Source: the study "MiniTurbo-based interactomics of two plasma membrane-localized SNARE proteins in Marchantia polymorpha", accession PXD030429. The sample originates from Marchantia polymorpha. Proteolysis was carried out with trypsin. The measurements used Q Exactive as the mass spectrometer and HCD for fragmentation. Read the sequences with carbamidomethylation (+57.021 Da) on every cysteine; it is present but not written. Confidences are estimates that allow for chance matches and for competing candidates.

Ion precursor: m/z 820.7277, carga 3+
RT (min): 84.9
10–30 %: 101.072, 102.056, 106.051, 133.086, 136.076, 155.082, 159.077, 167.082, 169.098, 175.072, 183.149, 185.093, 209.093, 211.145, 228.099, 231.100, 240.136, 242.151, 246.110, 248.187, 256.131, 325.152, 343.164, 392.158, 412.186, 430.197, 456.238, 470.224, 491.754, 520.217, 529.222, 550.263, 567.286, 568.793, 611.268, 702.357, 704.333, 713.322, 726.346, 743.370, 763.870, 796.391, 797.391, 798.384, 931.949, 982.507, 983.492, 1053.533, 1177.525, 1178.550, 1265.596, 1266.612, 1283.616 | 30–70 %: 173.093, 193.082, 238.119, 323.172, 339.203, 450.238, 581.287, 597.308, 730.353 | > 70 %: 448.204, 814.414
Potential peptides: {"QPLQFEAPAATEPLQNNYPSASS": "very likely"}
Calculated monoisotopic mass: 2459.1605 Da
Explained intensity: 74%
Cleavages seen: 10 of 22
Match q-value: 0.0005
Neutral mass: 2459.161 Da
Specificity: one end was not made by the enzyme
Ion assignments:
- 101.072: a1+
- 102.056: imm E
- 106.051: y1+
- 136.076: imm Y
- 155.082: internal AT-H2O
- 159.077: internal SA
- 167.082: internal PS-H2O
- 169.098: internal AP
- 173.093: internal AT
- 175.072: y2-H2O+
- 183.149: internal PL-CO
- 185.093: internal PS
- 193.082: y2+
- 209.093: b2-NH3+
- 211.145: internal PL
- 231.100: internal TE
- 238.119: internal PSA-H2O
- 240.136: internal APA
- 242.151: internal LQ
- 246.110: y3-H2O+
- 256.131: internal PSA
- 339.203: b3+
- 343.164: internal PSAS
- 392.158: internal NNY
- 430.197: y5-H2O+
- 448.204: y5+
- 450.238: b4-NH3+
- 470.224: internal PAATE
- 520.217: internal QNNY
- 567.286: internal PLQNN
- 597.308: b5-NH3+
- 611.268: y6+
- 726.346: b6-NH3+
- 730.353: internal PLQNNY
- 743.370: b6+
- 796.391: b7-H2O+
- 797.391: b7-NH3+
- 814.414: b7+
- 982.507: b9+
- 1053.533: b10+
- 1177.525: y11+
- 1265.596: b12-H2O+
- 1266.612: b12-NH3+
- 1283.616: b12+